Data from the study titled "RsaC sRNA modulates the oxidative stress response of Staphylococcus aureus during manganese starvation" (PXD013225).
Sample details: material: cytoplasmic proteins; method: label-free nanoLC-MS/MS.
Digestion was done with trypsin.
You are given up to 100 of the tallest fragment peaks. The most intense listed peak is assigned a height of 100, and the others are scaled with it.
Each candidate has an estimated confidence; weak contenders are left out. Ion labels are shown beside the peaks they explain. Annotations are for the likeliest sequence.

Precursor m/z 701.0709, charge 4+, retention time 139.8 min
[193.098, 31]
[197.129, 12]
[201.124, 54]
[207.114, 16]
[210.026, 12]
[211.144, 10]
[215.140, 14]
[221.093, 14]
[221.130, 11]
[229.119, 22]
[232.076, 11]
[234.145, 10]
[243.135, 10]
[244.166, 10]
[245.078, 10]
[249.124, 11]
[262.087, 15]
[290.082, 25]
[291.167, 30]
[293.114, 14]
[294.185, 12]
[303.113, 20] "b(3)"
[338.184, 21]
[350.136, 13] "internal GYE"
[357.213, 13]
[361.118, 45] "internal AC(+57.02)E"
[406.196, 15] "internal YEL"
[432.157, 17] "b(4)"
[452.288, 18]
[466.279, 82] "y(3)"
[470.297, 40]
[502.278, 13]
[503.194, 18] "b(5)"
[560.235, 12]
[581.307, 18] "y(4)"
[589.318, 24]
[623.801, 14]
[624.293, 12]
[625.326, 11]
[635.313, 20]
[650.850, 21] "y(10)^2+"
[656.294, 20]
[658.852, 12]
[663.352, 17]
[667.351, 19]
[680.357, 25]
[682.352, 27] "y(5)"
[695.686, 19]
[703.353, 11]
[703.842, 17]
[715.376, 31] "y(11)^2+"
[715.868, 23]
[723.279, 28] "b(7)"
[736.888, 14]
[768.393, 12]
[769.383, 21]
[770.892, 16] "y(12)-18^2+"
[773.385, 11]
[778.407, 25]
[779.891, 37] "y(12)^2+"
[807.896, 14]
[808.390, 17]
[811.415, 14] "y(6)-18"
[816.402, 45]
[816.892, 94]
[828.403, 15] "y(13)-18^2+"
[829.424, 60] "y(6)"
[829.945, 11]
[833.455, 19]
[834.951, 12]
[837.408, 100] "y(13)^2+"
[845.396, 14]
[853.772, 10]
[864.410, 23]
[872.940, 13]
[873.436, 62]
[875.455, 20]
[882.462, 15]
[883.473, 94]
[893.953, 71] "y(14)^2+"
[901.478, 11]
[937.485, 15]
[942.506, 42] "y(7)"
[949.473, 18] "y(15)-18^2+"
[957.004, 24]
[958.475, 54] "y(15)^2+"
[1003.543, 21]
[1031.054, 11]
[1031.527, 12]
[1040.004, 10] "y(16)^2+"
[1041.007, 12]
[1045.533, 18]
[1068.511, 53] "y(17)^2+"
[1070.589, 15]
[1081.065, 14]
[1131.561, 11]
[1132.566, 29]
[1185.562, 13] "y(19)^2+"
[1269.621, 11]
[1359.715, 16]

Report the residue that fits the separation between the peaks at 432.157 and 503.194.
Observed difference: 71.037. Matching residue: alanine (A). Residue mass: 71.037.

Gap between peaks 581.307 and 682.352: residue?
The step is 101.045; threonine (T) has residue mass 101.048 and matches it.

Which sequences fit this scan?
AAC(+57.02)EAYGYELDEETEKIFTDYRK 99%

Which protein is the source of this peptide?
Formate acetyltransferase (pflB, Q99WZ7), residues 121 to 143.

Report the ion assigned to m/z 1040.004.
For m/z 1040.004, the assignment is y(16)^2+: the last 16 residues (YELDEETEKIFTDYRK), charge 2+.

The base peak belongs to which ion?
It is y(13)^2+ at m/z 837.408: the last 13 residues (DEETEKIFTDYRK), charge 2+.

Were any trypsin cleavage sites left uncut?
2 in total, after K16 and R22.